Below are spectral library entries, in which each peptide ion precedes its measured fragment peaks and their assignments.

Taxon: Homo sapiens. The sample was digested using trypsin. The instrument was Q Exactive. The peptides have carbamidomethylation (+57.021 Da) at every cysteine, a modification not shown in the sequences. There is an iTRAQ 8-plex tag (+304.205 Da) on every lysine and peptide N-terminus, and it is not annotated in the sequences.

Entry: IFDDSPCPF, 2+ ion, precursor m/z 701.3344
133.043 6 immonium C(cam)
134.044 4
136.076 17
139.087 7
141.093 9
141.102 4
142.032 3
143.100 13
145.100 8
145.110 6
147.109 13
149.116 4
157.097 4
159.091 5
159.104 5
160.088 13
161.111 5
162.094 12
163.111 6
166.086 5 y1
166.101 4
167.081 3
173.055 3
175.119 4
201.184 14
203.184 8
205.190 4
217.134 4
219.194 10
221.193 5
230.076 4
230.096 11
249.072 6
249.159 3
253.079 10
255.086 20
257.093 14
258.091 17
259.093 18
263.139 100 y2
304.228 5
305.209 19 intact tag
376.247 20
381.162 3
390.299 13 a1
391.092 3
393.162 4
417.292 4
418.293 66 b1
451.315 7
461.335 3
489.331 20
531.377 11
565.363 10 b2
590.340 4
602.416 22
630.446 11
680.389 16 b3
765.477 14
795.416 22 b4
854.455 5 a5
864.435 9 b5-H2O
882.444 13 b5
1111.545 5
Estimated confidence: 99%

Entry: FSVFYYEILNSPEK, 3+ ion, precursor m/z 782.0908
101.071 12
102.055 15 immonium E
104.053 15
110.071 36
136.076 100 immonium Y
139.087 14
141.093 18
141.102 12
143.100 29
145.100 32
145.109 15
147.109 21
149.116 8
159.091 23
160.088 9
162.094 9
163.098 12
163.111 13
169.097 9
175.119 27
183.148 10
197.128 8
199.107 8
201.123 10
201.182 64
203.184 24
205.190 14
211.145 13
219.193 49
221.194 18
223.200 10
227.102 8
228.134 8
244.092 11
255.086 16
257.093 8
259.093 30
293.112 9
305.209 30 intact tag
339.208 11 y3++
401.221 8
404.277 11
418.293 21
436.249 34
451.315 85 y1
538.345 10
562.342 8 y2-H2O
564.397 8
573.193 13
580.356 20 y2
582.354 15
620.357 8 b3-H2O
638.380 18 b3
677.411 30 y3
704.387 18
717.410 12
723.384 8
764.436 9 y4
785.445 30 b4
878.479 9 y5
887.451 17
948.506 31 b5
1008.426 13
1240.619 15 b7
Estimated confidence: 99%

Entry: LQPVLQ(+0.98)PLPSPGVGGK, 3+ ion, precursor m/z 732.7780
102.055 8
127.087 6 internal PG-CO
129.102 6 internal GV-CO
136.076 9
139.087 7
141.093 12
141.102 5
143.100 15
145.100 12
145.110 9
147.109 14
155.081 44 internal PG
157.097 18 internal GV
163.111 5
167.081 8 internal PS-H2O
169.133 19 internal PV-CO
175.119 10
183.149 22 internal PL-CO
185.092 17 internal PS
197.129 9 internal PV
201.183 33
203.184 14
205.190 6
211.144 11 internal PL
219.193 24
221.194 10
226.155 11
242.114 5 internal SPG
243.134 7 internal LQ(+0.98)
254.150 17 internal PGV
259.092 6
273.680 6
305.209 18 intact tag
322.206 7
339.166 6 internal PSPG
357.743 6
371.740 8
390.298 7 a1
409.754 69 y6++
418.293 55 b1
439.256 8 internal PVLQ(+0.98)
451.315 25 y1
501.797 6 y8++
508.337 18 y2
518.358 10 a2
545.352 6
546.352 100 b2
565.358 72 y3
581.833 5
619.349 5
620.352 11
664.429 14 y4
714.483 7 a4
721.448 26 y5
742.474 34 b4
818.502 33 y6
855.558 19 b5
905.532 5 y7
915.521 5
984.600 40 b6
1002.586 20 y8
1049.578 8
1158.649 7
1194.738 9 b8
Estimated confidence: 99%